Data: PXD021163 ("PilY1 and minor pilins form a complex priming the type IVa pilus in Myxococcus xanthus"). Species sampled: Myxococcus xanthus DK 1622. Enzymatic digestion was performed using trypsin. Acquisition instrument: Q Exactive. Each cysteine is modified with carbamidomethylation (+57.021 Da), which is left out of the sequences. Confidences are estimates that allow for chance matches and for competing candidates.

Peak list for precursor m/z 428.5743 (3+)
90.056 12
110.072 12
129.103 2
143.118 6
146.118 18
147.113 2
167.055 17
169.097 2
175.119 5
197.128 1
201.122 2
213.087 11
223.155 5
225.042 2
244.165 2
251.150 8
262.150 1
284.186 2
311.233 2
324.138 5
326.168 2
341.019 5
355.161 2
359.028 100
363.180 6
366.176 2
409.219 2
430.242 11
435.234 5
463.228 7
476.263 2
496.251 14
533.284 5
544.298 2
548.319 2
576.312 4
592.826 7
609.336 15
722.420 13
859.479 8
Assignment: VPDIHLLSFSR, near certain
Monoisotopic mass: 1282.7034 Da
Precursor error: -1.8 ppm
Intensity explained: 31%
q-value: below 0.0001
Taxon: Myxococcus xanthus
Order not fixed by the main ion series: D3-I4
Fragment assignments: imm(H) (110.07) | y1 (175.12) | b2 (197.13) | y2 (262.15) | int DIH (366.18) | y3 (409.22) | y7++ (430.24) | int PDIH (463.23) | y4 (496.25) | y9++ (544.30) | int PDIHL (576.31) | y10++ (592.83) | y5 (609.34) | y6 (722.42) | y7 (859.48)